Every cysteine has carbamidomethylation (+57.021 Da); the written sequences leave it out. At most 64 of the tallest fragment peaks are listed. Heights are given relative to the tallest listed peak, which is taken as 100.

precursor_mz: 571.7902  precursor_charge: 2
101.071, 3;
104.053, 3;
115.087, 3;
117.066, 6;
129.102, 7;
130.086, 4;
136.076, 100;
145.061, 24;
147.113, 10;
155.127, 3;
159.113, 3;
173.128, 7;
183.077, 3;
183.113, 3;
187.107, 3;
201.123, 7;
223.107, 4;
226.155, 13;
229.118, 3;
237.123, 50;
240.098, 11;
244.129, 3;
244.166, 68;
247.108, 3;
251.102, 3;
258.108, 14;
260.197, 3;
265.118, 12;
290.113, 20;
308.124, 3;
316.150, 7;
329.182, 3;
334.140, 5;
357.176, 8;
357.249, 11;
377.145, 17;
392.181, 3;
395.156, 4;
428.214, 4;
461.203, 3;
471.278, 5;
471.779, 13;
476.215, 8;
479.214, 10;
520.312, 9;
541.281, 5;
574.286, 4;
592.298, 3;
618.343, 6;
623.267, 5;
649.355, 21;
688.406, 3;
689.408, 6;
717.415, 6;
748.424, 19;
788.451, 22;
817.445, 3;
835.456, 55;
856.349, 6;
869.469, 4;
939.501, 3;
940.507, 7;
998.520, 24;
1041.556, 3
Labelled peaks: y1 = 147.113, y2 = 244.166, y3 = 357.249, y4 = 520.312, y5 = 649.355, y6 = 748.424, y7 = 835.456, y8 = 998.520, b1 = 145.061, b2 = 308.124, b3 = 395.156, b5 = 623.267, y1-H2O = 129.102, y1-NH3 = 130.086, y2-H2O = 226.155, y7-H2O = 817.445, b2-H2O = 290.113, b3-H2O = 377.145, b4-H2O = 476.215, a1 = 117.066, internal-SV-CO = 159.113, internal-SV = 187.107, internal-VE-CO = 201.123, internal-YS-CO = 223.107, internal-VE = 229.118, internal-YS = 251.102, internal-SVE = 316.150, internal-VEY = 392.181, internal-YSVE = 479.214, imm. Y = 136.076
Ranked matches: {"[Carbamyl]-TYSVEYLPK": 0.99}
Mods: carbamylation on the N-terminus | Calculated mass: 1141.5655 Da | Precursor mass error: +0.3 ppm | Cleavages seen: 8 of 8 | Protein: Filamin-B (FLNB, O75369) | Organism: Homo sapiens | Neutral mass: 1141.566 Da

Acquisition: Organism: Homo sapiens. Experimental condition: material: cells; strain: 143B.TK- and its rho0 derivative (mixed); method: SILAC labelling, Q Exactive; silac mix: rho0 cells versus parental 143B.TK- cells. Proteins were cut into peptides with trypsin. Fragmentation mode: HCD.